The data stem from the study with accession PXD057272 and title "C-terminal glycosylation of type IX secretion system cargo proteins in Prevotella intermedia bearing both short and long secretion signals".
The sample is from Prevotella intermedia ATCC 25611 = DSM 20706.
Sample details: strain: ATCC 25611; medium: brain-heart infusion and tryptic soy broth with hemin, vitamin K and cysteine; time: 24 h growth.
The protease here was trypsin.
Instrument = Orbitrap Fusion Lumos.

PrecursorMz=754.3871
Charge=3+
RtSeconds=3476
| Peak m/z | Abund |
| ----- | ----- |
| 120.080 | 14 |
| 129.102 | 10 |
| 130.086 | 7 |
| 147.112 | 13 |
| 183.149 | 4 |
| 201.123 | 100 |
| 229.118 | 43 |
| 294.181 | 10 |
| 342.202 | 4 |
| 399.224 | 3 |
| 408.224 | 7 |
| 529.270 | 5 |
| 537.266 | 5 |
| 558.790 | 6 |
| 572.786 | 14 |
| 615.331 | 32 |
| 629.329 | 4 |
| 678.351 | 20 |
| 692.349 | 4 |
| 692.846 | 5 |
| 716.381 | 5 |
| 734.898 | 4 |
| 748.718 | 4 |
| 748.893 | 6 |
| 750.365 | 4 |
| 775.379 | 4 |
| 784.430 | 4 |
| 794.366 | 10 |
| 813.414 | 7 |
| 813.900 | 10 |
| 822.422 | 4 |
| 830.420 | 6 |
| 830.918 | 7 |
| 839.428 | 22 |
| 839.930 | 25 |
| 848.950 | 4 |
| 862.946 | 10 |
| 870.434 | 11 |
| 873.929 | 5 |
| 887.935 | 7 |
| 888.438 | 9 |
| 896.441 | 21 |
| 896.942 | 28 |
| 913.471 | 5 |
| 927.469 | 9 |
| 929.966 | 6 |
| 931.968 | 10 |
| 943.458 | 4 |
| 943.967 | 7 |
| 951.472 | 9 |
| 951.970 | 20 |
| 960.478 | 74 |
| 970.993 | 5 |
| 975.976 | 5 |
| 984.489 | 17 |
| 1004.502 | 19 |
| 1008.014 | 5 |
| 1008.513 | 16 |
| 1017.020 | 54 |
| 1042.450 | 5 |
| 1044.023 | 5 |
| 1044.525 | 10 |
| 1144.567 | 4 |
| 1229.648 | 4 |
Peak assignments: nothing assigned
Candidate: none found